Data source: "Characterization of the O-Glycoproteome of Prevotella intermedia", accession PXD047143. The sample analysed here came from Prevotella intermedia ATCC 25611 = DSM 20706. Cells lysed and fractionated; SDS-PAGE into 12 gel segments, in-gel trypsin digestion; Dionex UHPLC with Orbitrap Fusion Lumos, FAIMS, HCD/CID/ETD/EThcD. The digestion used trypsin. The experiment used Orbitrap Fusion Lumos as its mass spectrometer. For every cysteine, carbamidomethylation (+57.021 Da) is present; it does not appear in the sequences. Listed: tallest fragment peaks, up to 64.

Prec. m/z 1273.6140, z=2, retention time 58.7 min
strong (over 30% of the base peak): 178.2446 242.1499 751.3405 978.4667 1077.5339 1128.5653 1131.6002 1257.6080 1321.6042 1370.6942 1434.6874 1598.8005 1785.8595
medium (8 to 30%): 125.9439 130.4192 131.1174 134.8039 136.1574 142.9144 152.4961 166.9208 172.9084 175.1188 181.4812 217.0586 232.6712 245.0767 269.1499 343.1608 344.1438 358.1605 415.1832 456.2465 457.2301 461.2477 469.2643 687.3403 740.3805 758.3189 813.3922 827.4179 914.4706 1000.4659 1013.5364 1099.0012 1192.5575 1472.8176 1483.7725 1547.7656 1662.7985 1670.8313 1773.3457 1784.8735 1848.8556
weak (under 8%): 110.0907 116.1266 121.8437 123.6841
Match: LQVDELDADLIEDVNIE[+14.0157]M[+15.9949]SQAR (strong)
PTMs: methylation on E17 and oxidation on M18 | Monoisotopic mass: 2545.2218 Da | Mass error: -3.3 ppm | Order not shown by the fragments: L1-Q2, V3-D4, E5-L6, N15-I16, E17-M18, S19-A21
Peaks accounted for:
1321.6042 → y(11)+
1257.6080 → y(11)-CH4SO+
242.1499 → b(2)+
1434.6874 → y(12)+
978.4667 → y(8)+
751.3405 → y(6)+
1077.5339 → y(9)+
1370.6942 → y(12)-CH4SO+
1128.5653 → y(10)-CH4SO+
1598.8005 → y(14)-CH4SO+
1192.5575 → y(10)+
1013.5364 → y(9)-CH4SO+
461.2477 → y(4)+
1547.7656 → y(13)+
914.4706 → y(8)-CH4SO+
1483.7725 → y(13)-CH4SO+
1848.8556 → y(16)+
415.1832 → internal-LDAD
1784.8735 → y(16)-CH4SO+
1662.7985 → y(14)+
813.3922 → b(7)+
457.2301 → internal-VDEL
344.1438 → internal-VDE
358.1605 → internal-DEL
343.1608 → internal-QVD
687.3403 → y(6)-CH4SO+
456.2465 → b(4)+
175.1188 → y(1)+